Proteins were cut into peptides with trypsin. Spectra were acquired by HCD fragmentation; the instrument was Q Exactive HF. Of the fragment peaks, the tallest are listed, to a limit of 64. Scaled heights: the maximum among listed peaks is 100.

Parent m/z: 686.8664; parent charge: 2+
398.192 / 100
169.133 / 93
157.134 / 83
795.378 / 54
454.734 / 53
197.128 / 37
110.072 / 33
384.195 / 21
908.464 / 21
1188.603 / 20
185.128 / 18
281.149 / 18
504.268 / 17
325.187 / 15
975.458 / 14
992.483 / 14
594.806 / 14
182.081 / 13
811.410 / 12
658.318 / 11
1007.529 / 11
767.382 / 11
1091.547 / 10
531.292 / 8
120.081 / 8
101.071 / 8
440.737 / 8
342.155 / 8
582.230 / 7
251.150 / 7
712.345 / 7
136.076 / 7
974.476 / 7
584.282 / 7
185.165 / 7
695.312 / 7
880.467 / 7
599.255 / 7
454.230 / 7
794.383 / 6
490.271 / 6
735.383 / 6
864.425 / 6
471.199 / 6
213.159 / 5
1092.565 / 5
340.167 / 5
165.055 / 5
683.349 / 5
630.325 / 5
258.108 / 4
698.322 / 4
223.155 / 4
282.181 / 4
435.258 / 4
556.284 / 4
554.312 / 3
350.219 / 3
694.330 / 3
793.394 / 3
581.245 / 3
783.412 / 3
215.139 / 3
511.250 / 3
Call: AIPVQEGFHIVY, 99%
PTMs: none
Molecular formula: C66H97N15O17
Mass error: -0.3 ppm
Explained intensity: 38%
Backbone bonds with an ion: 8 of 11
Neutral mass: 1371.718 Da
Fragment ions:
101.071  imm Q
110.072  imm H
120.081  imm F
136.076  imm Y
157.134  a2
182.081  y1
185.128  b2
281.149  y2
282.181  b3
325.187  internal-PVQ
342.155  internal-GFH
350.219  internal-HIV
454.230  internal-PVQE
471.199  internal-EGFH
511.250  internal-PVQEG
531.292  y4
594.806  y10 2+
658.318  internal-PVQEGF
735.383  y6
864.425  y7
974.476  y8-H2O
975.458  y8-NH3
992.483  y8
1091.547  y9
1188.603  y10